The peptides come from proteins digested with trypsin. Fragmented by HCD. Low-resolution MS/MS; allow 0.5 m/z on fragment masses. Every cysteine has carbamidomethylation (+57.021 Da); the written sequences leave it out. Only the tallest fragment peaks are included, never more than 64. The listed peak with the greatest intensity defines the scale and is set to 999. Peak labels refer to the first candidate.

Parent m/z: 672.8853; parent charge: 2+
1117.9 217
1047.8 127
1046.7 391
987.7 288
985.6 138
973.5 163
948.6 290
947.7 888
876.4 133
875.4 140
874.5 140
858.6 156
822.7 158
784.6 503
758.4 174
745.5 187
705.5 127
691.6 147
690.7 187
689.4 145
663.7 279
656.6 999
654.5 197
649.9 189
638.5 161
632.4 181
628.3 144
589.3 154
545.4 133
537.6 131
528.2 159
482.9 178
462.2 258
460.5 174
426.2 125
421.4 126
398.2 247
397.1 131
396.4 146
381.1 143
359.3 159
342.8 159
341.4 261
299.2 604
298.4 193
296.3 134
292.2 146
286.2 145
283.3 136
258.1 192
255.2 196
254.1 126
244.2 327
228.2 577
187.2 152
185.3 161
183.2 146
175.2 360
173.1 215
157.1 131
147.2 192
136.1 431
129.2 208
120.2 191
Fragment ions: 175.2 is y1 +R | 656.6 is y6 | 784.6 is y7 +Q | 947.7 is y8 +Y | 1046.7 is y9 +V | 1117.9 is y10 +A | 129.2 is b2 +GA | 228.2 is b3 +V | 299.2 is b4 +A | 398.2 is b5 +V | 689.4 is b7 +YQ | 157.1 is y1-H2O | 638.5 is y6-H2O | 136.1 is imm Y | 948.6 is y8 13C | 1047.8 is y9 13C
Top hit: GAVAVYQPALTVR, probability 0.99
PTMs: none
Formula: C61H101N17O17
Calculated monoisotopic mass: 1343.7561 Da
Precursor error: -0.1 ppm
Cleavages seen: 7 of 12